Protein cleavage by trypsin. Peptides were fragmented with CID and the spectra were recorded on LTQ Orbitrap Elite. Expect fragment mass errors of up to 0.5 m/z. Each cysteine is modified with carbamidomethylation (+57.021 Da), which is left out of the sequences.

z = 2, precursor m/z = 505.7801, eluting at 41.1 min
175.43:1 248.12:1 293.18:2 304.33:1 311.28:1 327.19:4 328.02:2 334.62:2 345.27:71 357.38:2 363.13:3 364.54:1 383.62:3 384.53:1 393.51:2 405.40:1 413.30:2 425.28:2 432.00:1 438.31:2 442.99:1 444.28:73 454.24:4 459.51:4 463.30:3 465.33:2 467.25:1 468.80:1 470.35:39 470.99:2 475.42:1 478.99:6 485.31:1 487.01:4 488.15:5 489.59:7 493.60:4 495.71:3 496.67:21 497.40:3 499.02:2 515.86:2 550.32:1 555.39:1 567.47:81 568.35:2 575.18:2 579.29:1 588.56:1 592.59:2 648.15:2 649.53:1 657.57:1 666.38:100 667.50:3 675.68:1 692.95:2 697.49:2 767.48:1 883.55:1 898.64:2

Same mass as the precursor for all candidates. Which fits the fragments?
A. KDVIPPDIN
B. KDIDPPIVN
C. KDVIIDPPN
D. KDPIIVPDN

D, that is, KDPIIVPDN. Matched b and y ions by option: 3 for A, 4 for B, 3 for C and 7 for D.

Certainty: firm
Peak identities: y3 = 345.27, y4 = 444.28, b4 = 454.24, b5 = 567.47, b6 = 666.38, y3-H2O = 327.19, precursor-H2O++ = 496.67, b5 M+1 = 568.35, b6 M+1 = 667.50